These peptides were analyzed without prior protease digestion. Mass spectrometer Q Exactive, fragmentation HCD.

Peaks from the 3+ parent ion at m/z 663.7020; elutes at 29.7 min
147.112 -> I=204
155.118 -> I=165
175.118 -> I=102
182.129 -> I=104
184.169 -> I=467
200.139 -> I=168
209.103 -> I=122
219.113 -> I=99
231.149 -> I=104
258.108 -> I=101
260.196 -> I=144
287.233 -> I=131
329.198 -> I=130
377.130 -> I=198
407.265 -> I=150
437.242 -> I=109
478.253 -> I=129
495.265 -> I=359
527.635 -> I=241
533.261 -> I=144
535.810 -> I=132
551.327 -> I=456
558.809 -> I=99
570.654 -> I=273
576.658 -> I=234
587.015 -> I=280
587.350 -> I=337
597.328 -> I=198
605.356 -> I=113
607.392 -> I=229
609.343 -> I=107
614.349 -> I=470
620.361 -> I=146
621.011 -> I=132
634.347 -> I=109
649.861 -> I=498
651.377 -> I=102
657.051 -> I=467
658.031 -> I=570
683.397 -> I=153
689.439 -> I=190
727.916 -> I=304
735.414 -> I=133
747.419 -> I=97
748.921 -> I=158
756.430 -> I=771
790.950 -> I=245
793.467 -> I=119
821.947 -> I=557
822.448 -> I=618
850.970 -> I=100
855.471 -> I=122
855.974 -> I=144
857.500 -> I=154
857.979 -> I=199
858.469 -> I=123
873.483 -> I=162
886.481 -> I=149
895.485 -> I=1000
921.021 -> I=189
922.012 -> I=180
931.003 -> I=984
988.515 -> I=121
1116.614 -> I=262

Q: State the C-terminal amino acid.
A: Alanine (A).

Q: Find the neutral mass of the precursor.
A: 1988.084 Da = 3 × (m/z − 1.00728).

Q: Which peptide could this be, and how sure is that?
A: KAFMGPLKKDRIAKEEGA (prob. 99%)

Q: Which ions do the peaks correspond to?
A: {"533.26": "y5", "873.48": "y8", "437.24": "y8^2+", "988.52": "y9", "727.92": "y13^2+", "756.43": "y14^2+", "821.95": "y15^2+", "895.49": "y16^2+", "597.33": "y16^3+", "931.00": "y17^2+", "200.14": "b2", "478.25": "b4", "1116.61": "b10", "558.81": "b10^2+", "857.50": "b15^2+", "922.01": "b16^2+", "258.11": "y3-H2O", "855.47": "y8-H2O", "614.35": "y11-NH3^2+", "747.42": "y14-H2O^2+", "886.48": "y16-H2O^2+", "182.13": "b2-H2O", "329.20": "b3-H2O", "658.03": "precursor-NH3^3+", "219.11": "int AF", "822.45": "y15^2+ M+1"}